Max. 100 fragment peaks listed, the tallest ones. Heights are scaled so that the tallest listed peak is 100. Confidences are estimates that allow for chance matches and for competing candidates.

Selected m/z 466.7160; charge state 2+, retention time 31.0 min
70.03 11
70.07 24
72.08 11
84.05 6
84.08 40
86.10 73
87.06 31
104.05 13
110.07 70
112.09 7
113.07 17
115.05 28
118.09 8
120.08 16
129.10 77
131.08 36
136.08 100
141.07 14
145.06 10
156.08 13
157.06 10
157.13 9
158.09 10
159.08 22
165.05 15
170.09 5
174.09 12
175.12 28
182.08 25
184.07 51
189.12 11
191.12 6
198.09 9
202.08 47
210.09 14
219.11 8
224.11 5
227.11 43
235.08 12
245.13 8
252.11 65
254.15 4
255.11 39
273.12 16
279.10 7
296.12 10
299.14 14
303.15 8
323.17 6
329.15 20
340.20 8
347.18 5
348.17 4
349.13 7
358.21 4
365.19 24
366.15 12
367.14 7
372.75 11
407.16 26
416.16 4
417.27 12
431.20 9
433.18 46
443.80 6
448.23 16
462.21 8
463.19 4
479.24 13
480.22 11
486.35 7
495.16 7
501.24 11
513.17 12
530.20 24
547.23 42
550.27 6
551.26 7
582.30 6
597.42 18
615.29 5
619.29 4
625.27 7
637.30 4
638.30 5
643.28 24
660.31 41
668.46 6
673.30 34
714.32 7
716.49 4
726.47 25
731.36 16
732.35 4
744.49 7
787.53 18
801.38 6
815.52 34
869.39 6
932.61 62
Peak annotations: 182.08 is y1, 296.12 is y2, 433.18 is y3, 547.23 is y4, 660.31 is y5, 731.36 is y6, 115.05 is b2, 202.08 is b3, 273.12 is b4, 637.30 is b7, 279.10 is y2-NH3, 416.16 is y3-NH3, 530.20 is y4-NH3, 643.28 is y5-NH3, 714.32 is y6-NH3, 184.07 is b3-H2O, 255.11 is b4-H2O, 619.29 is b7-H2O, 87.06 is a2, 174.09 is a3, 245.13 is a4, 365.19 is internal LNH, 366.15 is internal NHN, 479.24 is internal LNHN, 86.10 is imm(L/I), 110.07 is imm(H), 136.08 is imm(Y)
Rank 1: GGSALNHNY
P(correct): 99%
Calculated mass: 931.4148 Da; Matched intensity: 42%; Bond coverage: 7 of 8; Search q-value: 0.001; Protein: Pappalysin-1 (PAPPA, Q13219); Protein positions: 241-249; Measured neutral mass: 931.417 Da

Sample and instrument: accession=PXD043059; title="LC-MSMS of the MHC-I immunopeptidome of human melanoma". Organism: Homo sapiens. Sample conditions: extract: MHC class I immunoprecipitated peptides. Digestion protocol: none (no protease). Spectrometer: orbitrap.